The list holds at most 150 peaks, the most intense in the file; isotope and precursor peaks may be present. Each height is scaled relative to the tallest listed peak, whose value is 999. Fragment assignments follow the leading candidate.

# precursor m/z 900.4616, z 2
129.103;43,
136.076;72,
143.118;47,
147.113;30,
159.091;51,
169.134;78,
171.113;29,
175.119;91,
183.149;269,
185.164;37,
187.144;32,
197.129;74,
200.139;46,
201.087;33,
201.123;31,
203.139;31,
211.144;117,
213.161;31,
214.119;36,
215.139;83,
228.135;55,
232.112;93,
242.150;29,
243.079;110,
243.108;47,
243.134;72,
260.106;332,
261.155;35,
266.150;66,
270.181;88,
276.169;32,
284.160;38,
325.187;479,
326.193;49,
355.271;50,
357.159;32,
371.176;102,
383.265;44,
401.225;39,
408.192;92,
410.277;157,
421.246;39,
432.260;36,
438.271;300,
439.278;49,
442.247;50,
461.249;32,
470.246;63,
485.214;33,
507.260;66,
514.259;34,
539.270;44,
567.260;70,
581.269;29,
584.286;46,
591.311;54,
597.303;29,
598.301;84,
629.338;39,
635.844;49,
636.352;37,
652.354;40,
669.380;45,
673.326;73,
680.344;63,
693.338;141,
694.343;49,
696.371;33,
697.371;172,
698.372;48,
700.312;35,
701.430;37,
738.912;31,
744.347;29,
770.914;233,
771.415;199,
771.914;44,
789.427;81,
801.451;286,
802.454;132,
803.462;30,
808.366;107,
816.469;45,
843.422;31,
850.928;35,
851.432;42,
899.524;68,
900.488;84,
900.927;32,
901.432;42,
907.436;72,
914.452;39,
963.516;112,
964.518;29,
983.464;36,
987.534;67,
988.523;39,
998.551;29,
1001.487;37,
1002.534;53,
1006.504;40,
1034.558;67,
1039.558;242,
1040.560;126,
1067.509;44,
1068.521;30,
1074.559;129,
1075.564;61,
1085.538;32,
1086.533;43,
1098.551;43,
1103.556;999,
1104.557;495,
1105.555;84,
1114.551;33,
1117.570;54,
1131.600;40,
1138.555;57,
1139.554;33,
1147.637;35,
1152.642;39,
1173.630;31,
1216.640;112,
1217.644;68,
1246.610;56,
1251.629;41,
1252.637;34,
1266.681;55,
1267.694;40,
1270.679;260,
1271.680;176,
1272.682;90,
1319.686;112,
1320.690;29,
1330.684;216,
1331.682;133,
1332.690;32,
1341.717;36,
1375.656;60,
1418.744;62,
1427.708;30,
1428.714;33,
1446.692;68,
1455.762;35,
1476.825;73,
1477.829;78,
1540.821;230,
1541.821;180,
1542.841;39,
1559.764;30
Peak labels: y1 +K = 147.113, y2 +N = 261.155, y3 +M[Oxidation] = 408.192, y4 +V = 507.260, y5 +W = 693.338, y6 +D = 808.366, y7 +V = 907.436, y8 +V = 1006.504, y9 +P = 1103.556, y10 +L = 1216.640, y11 +N = 1330.684, y13 +PI = 1540.821, y13 2+ = 770.914, y14 2+ +C[Carbamidomethyl] = 850.928, b2 +VC[Carbamidomethyl] = 260.106, b3 +P = 357.159, b4 +I = 470.246, b5 +N = 584.286, b6 +L = 697.371, y1-H2O = 129.103, y5-CH4SO = 629.338, y9-CH4SO = 1039.558, y9-H2O = 1085.538, y9-NH3 = 1086.533, y10-CH4SO = 1152.642, y11-CH4SO = 1266.681, y13-CH4SO = 1476.825, y13-CH4SO 2+ = 738.912, b5-NH3 = 567.260, b6-NH3 = 680.344, a2 = 232.112, a4 = 442.247, a6 = 669.380, int. PIN = 325.187, int. C[Carbamidomethyl]PI = 371.176, int. PINL = 438.271, int. C[Carbamidomethyl]PIN = 485.214, int. PVVDW = 597.303, int. PVVDWV = 696.371, immonium W = 159.091, int. PIN iso1 = 326.193, int. PINL iso1 = 439.278, y5 iso1 = 694.343, b6 iso1 = 698.372, y13 2+ iso1 = 771.415, y13 2+ iso2 = 771.914, y14 2+ iso1 = 851.432, y9-CH4SO iso1 = 1040.560, y9 iso1 = 1104.557, y9 iso2 = 1105.555, y10 iso1 = 1217.644, y11-CH4SO iso1 = 1267.694, y11 iso1 = 1331.682, y11 iso2 = 1332.690, y13-CH4SO iso1 = 1477.829, y13 iso1 = 1541.821
Interpretation: VC[Carbamidomethyl]PINLPVVDWVM[Oxidation]NK (99%)
Matched intensity: 54%; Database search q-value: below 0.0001; Order taken from the database: none

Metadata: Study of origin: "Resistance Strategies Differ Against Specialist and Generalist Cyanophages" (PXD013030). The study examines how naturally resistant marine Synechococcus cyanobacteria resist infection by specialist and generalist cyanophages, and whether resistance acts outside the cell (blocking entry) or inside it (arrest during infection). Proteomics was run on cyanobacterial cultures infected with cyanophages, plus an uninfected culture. Sample details: organism: Synechococcus; treatment: cyanophage infection. enzyme=trypsin. Acquisition: HCD on Q Exactive.